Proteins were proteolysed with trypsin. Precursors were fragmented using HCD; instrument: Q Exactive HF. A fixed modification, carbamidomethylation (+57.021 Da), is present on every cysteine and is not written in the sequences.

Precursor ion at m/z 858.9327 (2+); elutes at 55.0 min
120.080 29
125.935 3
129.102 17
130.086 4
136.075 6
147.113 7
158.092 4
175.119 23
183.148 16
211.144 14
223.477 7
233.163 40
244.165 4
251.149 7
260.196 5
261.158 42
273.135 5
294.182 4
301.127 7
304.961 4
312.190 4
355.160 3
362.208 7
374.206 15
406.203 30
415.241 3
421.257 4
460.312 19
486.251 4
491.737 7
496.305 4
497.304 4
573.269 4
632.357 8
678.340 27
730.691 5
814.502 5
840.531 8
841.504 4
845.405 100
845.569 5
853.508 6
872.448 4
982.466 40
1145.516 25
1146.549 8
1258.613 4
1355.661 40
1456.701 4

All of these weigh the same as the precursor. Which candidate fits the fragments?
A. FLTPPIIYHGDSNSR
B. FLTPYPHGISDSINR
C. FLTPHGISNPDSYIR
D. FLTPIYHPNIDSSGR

D fits best. The b and y ions that match come to 7 for A, 7 for B, 7 for C and 13 for D.

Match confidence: firm
Peak identities: 120.08 imm. F; 136.08 imm. Y; 158.09 y1-NH3; 175.12 y1; 183.15 int PI-CO; 211.14 int PI; 233.16 a2; 261.16 b2; 273.14 int YH-CO; 294.18 int LTP-H2O; 301.13 int YH; 312.19 int LTP; 362.21 b3; 374.21 int PIY; 406.20 y4; 491.74 y9(2+); 573.27 y10(2+); 678.34 y12(2+); 845.41 y8; 982.47 y9; 1145.52 y10; 1258.61 y11; 1355.66 y12; 1456.70 y13